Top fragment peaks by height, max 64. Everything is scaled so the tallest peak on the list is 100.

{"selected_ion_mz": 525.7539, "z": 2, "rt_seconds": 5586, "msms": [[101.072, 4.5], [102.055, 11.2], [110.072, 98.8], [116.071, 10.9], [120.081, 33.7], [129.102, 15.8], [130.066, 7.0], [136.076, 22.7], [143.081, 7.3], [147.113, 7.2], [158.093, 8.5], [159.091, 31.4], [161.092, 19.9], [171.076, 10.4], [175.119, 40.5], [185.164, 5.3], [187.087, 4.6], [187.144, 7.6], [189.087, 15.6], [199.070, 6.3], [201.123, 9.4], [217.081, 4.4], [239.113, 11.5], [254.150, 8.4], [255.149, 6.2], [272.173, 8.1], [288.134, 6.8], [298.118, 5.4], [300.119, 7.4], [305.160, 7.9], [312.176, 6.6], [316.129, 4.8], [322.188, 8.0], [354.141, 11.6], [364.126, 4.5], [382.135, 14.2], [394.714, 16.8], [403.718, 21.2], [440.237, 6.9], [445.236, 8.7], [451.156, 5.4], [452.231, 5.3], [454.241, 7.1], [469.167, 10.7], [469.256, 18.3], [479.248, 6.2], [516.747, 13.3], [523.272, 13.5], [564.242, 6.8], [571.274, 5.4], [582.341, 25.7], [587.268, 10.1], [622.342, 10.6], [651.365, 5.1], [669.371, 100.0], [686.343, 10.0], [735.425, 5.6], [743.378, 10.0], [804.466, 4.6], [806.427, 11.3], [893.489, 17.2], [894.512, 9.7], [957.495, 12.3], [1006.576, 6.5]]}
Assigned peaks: y1 +R (175.119); y2 +F (322.188); y3 +F (469.256); y4 +L (582.341); y5 +S (669.371); y6 +H (806.427); y6^2 (403.718); y7^2 +T (454.241); b3 +[+27.9949]-DTH (382.135); b4 +S (469.167); y1-NH3 (158.093); y2-NH3 (305.160); y3-NH3 (452.231); y5-H2O (651.365); y6-H2O^2 (394.714); y7-H2O^2 (445.236); b3-H2O (364.126); b4-H2O (451.156); b5-H2O (564.242); a2 (217.081); a3 (354.141); parent-H2O^2 (516.747); internal-SL (201.123); internal-TH (239.113); immonium H (110.072); immonium F (120.081)
Leading candidate: [+27.9949]-DTHSLFFR
Match confidence: 90%
Other contenders: n/a
Modified residues: formylation on the N-terminus | Molecular formula: C48H67N13O14 | Theoretical neutral mass: 1049.4930 Da | Intensity explained: 58% | From protein: Dolichyl-diphosphooligosaccharide--protein glycosyltransferase 48 kDa subunit (Ddost, O54734) | Residues: 43-50 | Neutral mass: 1049.493 Da

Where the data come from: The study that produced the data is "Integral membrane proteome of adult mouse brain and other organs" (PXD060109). The sample originates from Mus musculus. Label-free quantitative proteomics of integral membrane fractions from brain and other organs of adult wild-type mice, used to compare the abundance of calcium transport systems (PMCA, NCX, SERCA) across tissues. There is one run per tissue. Sample details: genotype: wild type; material: kidney; extract: integral membrane fraction (carbonate-extracted); time: adult. Digestion enzyme: trypsin.